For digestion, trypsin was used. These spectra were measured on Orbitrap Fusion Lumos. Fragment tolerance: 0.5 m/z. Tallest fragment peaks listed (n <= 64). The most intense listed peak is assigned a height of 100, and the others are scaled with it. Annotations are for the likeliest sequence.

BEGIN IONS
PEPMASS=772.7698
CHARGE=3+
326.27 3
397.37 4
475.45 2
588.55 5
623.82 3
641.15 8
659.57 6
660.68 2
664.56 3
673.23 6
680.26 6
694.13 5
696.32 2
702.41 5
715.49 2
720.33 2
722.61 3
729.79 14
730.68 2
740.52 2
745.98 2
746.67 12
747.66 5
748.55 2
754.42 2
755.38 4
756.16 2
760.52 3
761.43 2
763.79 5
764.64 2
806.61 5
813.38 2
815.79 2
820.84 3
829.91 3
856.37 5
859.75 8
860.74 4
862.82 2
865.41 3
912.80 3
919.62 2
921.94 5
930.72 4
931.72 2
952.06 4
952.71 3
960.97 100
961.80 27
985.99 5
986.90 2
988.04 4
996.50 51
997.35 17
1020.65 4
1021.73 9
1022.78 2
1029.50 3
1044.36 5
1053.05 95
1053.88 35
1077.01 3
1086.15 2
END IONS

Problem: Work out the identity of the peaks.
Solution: 588.55 is y5 | 659.57 is y6 | 746.67 is y7 | 859.75 is y8 | 930.72 is y9 | 862.82 is y16^2 | 960.97 is y18^2 | 641.15 is y18^3 | 996.50 is y19^2 | 1053.05 is y20^2 | 326.27 is b3 | 397.37 is b4 | 694.13 is b13^2 | 729.79 is b14^2 | 660.68 is y6 M+1 | 747.66 is y7 M+1 | 860.74 is y8 M+1 | 931.72 is y9 M+1

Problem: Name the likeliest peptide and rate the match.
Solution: VLIAPVVDHGQEQALSALQSLK
Assignment confidence: high, 99%

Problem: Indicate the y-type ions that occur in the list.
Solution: y5, y6, y7, y8, y9, y16, y18, y19 and y20.

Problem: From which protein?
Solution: SLH domain-containing protein (SELMODRAFT_74805, D8QMI3), residues 46 to 67.